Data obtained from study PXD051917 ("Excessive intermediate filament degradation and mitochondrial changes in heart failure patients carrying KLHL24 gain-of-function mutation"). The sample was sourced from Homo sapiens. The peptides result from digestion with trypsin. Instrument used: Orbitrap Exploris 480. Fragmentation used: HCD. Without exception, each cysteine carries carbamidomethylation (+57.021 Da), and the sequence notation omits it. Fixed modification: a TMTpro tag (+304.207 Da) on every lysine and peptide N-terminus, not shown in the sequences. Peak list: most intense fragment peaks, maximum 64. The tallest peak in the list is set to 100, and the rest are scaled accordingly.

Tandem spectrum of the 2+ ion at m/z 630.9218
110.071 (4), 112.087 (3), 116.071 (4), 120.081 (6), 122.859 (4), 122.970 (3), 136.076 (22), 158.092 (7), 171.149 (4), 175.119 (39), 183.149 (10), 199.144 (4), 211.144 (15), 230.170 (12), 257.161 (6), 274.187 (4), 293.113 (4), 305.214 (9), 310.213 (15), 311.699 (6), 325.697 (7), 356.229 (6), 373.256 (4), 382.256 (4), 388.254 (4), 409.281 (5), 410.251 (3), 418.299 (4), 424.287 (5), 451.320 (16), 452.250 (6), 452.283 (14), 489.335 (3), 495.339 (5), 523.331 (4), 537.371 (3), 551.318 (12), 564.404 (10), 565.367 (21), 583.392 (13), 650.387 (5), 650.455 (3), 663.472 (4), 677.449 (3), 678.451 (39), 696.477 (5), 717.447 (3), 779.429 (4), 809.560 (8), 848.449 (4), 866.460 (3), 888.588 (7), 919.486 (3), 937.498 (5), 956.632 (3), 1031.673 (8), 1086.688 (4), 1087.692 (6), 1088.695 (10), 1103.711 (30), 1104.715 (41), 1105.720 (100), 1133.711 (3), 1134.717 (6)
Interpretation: FLLPIVVR [99%]
Mods: only the fixed ones; Theoretical neutral mass: 1259.8290 Da; Precursor mass error: +0.0 ppm; Share of listed intensity explained: 35%; Bonds covered: 6 of 7; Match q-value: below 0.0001; From protein: Serine/threonine-protein phosphatase 4 regulatory subunit 1 (PPP4R1, Q8TF05); Residues: 131-138; Protein's organism: Homo sapiens; Measured neutral mass: 1259.829 Da; Order not shown by the fragments: P4-I5
Fragment annotation: imm. R-NH3 at 112.087, imm. F at 120.081, y1-NH3 at 158.092, y1 at 175.119, y2-NH3 at 257.161, y2 at 274.187, tag ion at 305.214, PIV internal at 310.213, y3-NH3 at 356.229, y3 at 373.256, PIVV internal at 409.281, a1 at 424.287, b1 at 452.283, a2 at 537.371, b2 at 565.367, y5 at 583.392, a3 at 650.455, b3 at 678.451, y6 at 696.477, y7 at 809.560, b5 at 888.588
Probably co-isolated: M[+15.9949]VVESAYEVIK, 3+, precursor 631.36. Ions: y1 at 451.320, b2 at 551.318, y2 at 564.404, b3 at 650.387, y3 at 663.472, b4 at 779.429, b5 at 866.460, b6 at 937.498